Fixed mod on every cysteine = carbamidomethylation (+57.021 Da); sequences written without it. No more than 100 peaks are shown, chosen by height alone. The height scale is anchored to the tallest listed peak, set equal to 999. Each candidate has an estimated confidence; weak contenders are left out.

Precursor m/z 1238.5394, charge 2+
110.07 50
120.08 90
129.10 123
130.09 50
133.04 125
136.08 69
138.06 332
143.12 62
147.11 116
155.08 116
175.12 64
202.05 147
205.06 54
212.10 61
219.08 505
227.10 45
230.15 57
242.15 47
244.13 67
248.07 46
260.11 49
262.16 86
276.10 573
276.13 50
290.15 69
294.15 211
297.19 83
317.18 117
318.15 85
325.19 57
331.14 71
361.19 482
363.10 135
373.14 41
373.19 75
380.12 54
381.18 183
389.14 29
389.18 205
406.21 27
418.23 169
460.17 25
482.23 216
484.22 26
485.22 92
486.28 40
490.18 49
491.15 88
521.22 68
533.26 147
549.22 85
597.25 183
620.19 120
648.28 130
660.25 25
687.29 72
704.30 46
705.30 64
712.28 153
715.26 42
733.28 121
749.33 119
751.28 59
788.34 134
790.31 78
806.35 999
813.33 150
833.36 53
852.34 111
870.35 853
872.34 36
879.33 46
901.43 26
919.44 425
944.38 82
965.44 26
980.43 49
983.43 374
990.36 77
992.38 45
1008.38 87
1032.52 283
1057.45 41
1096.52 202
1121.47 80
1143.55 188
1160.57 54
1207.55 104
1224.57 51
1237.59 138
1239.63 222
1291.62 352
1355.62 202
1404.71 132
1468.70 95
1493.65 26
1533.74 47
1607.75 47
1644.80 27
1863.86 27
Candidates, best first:
- AM(+15.99)GICSDQEIMQLIGTDDTSM(+15.99)K - confident
Mods: oxidation on M2 and oxidation on M21 | Calculated monoisotopic mass: 2475.0637 Da | Precursor error: +0.2 ppm | Bond coverage: 19 of 21 | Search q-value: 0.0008 | Measured neutral mass: 2475.064 Da | Order taken from the database: A1-M2, S6-D7
Matched peaks: 806.35 is y8-CH4SO, 870.35 is y8, 276.10 is b3, 219.08 is b2, 361.19 is a4, 919.44 is y9-CH4SO, 983.43 is y9, 1291.62 is y12-CH4SO, 1032.52 is y10-CH4SO, 482.23 is y4, 294.15 is y2, 389.18 is b4, 1355.62 is y12, 1096.52 is y10, 381.18 is y3, 597.25 is y5, 418.23 is y4-CH4SO, 712.28 is y6, 813.33 is y7, 363.10 is internal CSD, 648.28 is y6-CH4SO, 133.04 is immonium C(cam), 129.10 is y1-H2O, 749.33 is y7-CH4SO, 317.18 is y3-CH4SO, 147.11 is y1, 155.08 is b2-CH4SO, 852.34 is y8-H2O, 1207.55 is y11-NH3, 1468.70 is y13, 485.22 is b5-CH4SO, 491.15 is internal CSDQ, 1008.38 is b9, 318.15 is internal M(+15.99)GI, 549.22 is b5, 944.38 is b9-CH4SO, 1121.47 is b10, 990.36 is b9-H2O, 373.19 is internal IMQ, 331.14 is internal GIC, 521.22 is a5, 212.10 is b3-CH4SO, 751.28 is b7, 230.15 is y2-CH4SO, 325.19 is b4-CH4SO, 1160.57 is y11-CH4SO, 205.06 is internal M(+15.99)G, 1224.57 is y11, 130.09 is y1-NH3, 260.11 is internal MQ, 242.15 is internal QL, 1533.74 is y14-CH4SO, 879.33 is b8, 248.07 is internal CS, 1863.86 is y17-CH4SO, 1493.65 is b13, 460.17 is internal SDQE

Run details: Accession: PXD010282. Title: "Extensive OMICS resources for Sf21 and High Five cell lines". Species listed for the study: Spodoptera frugiperda and Trichoplusia ni. Sample details: strain: Sf21; material: cells; extract: tryptic peptides, high pH reversed-phase prefractionated; method: MaxQuant Andromeda peak list, HCD FTMS. Enzymatic digestion was performed using trypsin. Where isotope peaks gave a fragment's charge, it was converted to its singly charged m/z.